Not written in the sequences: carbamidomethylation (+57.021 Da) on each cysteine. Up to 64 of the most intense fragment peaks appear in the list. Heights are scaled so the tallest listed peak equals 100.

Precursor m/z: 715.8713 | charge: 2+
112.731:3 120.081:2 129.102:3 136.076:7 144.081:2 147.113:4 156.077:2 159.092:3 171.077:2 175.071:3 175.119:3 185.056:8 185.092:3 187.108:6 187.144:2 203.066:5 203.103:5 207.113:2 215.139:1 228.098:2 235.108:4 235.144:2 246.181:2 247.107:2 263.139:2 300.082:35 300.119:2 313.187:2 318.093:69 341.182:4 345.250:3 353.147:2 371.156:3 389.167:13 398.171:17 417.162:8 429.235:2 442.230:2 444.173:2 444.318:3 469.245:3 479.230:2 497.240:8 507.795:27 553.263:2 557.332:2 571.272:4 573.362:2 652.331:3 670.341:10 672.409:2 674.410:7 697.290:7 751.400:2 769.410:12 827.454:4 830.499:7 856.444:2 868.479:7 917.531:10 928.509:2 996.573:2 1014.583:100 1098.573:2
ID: DSDVPSGVTEVVVK
Est. probability: 0.99
Modified residues: none
Formula: C61H103N15O24
Explained intensity: 69%
Cleavages seen: 11 of 13
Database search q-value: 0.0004
Taxon: Homo sapiens
Cleavage: one end was not made by the enzyme
Residues the ladder does not order: D1-S2, G7-V8
Peak annotations: 147.113 -> y1; 246.181 -> y2; 345.250 -> y3; 444.318 -> y4; 573.362 -> y5; 674.410 -> y6; 830.499 -> y8; 917.531 -> y9; 1014.583 -> y10; 507.795 -> y10++; 557.332 -> y11++; 203.066 -> b2; 318.093 -> b3; 417.162 -> b4; 129.102 -> y1-H2O; 996.573 -> y10-H2O; 185.056 -> b2-H2O; 300.082 -> b3-H2O; 175.071 -> a2; 389.167 -> a4; 185.092 -> PS internal; 341.182 -> VPSG internal; 429.235 -> VTEV internal; 442.230 -> PSGVT internal; 571.272 -> PSGVTE internal

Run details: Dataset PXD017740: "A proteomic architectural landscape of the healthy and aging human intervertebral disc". The sample under study is from Homo sapiens. The sample: material: intervertebral disc; extract: 4M guanidine hydrochloride extract, tryptic peptides; fraction: high pH reversed-phase fraction 2. Digestion enzyme: trypsin. Fragmentation by HCD; spectra measured on Orbitrap Fusion Lumos.